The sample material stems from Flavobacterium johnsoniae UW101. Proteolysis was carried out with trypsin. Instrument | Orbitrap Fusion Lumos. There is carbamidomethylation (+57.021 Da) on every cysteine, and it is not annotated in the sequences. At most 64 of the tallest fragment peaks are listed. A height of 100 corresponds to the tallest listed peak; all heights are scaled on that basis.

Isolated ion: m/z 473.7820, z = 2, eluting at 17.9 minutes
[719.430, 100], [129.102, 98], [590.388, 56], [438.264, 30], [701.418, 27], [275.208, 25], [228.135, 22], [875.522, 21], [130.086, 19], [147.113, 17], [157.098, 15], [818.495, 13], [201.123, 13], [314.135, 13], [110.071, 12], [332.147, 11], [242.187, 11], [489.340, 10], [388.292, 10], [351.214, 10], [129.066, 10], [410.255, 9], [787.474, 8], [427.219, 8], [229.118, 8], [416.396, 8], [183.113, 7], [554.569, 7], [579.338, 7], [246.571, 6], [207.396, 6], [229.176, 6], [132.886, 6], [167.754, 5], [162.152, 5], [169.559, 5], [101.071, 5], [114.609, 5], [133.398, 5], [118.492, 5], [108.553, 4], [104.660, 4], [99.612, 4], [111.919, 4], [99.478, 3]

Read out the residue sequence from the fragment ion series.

From precursor m/z 473.7820 and charge 2+, the neutral mass comes to 945.549 Da.

Reading the y ions from the C-terminus, with water plus a proton (19.018) as the start:
y1 147.113: +128.095 = K
y2 275.208: +128.095 = K
y3 388.292: +113.084 = L/I
y4 489.340: +101.048 = T
y5 590.388: +101.048 = T
y6 719.430: +129.042 = E
y7 818.495: +99.065 = V
y8 875.522: +57.027 = G
Last y -> MH+ (whole peptide): 71.03 = A

In the b series, reading runs from the N-terminus and begins at a proton (1.007):
b 129.066: +128.059 = a gap that could be Q, or A + G
b 228.135: +99.069 = V

The matched peptide reads AGVETTIKK and has a calculated mass of 945.549 Da. The mass differences alone cannot distinguish L from I.

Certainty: 0.99
Assignments:
ion	m/z
a2	101.071
b2	129.066
y1-18	129.102
y1-17	130.086
y1	147.113
internal GV	157.098
internal VE-28	201.123
b3	228.135
internal VE	229.118
internal IK	242.187
y2	275.208
internal ETT-18	314.135
internal ETT	332.147
y6-18(2+)	351.214
y3	388.292
y8(2+)	438.264
y4	489.340
y5	590.388
y6-18	701.418
y6	719.430
y7	818.495
y8	875.522